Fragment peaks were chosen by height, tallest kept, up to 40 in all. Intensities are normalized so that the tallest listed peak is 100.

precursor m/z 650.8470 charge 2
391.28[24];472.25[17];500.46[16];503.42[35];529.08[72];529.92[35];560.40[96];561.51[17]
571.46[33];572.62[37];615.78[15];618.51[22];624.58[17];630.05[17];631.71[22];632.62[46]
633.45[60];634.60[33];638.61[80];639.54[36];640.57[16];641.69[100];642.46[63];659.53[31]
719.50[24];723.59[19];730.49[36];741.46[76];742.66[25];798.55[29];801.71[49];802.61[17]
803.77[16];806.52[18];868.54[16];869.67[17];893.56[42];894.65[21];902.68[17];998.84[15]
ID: VTEAVAAVGAEQR
Match confidence: secure, 99%
Runners-up: none in contention
Elemental formula: C54H93N17O20
Monoisotopic mass: 1299.6783 Da
Precursor error: +0.9 ppm
Explained intensity: 41%
Cleavages seen: 6 of 12
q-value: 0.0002
Protein match: LysM domain-containing protein (SELMODRAFT_448537, D8T818)
Precursor neutral mass: 1299.679 Da
Peak identities: b_5 = 500.46 | y_4 = 503.42 | y_5 = 560.40 | y_5+i = 561.51 | b_6 = 571.46 | prec-H2O^2 = 641.69 | y_6 = 659.53 | b_8-H2O = 723.59 | y_7 = 730.49 | b_8 = 741.46 | b_9 = 798.55 | y_8 = 801.71 | y_8+i = 802.61 | b_10 = 869.67

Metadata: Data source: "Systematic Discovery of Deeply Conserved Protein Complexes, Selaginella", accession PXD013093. Organism: Selaginella moellendorffii. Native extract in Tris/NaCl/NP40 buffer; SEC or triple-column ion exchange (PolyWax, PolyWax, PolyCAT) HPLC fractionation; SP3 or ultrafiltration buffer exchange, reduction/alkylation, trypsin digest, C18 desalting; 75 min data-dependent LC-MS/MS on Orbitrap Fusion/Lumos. Conditions of this sample: run type: fraction series; material: green tissue; extract: native protein extract, size exclusion chromatography; fraction: SEC fraction 04. Proteolytic enzyme: trypsin. Acquisition was done on Orbitrap Fusion Lumos. Fragment tolerance: 0.5 m/z.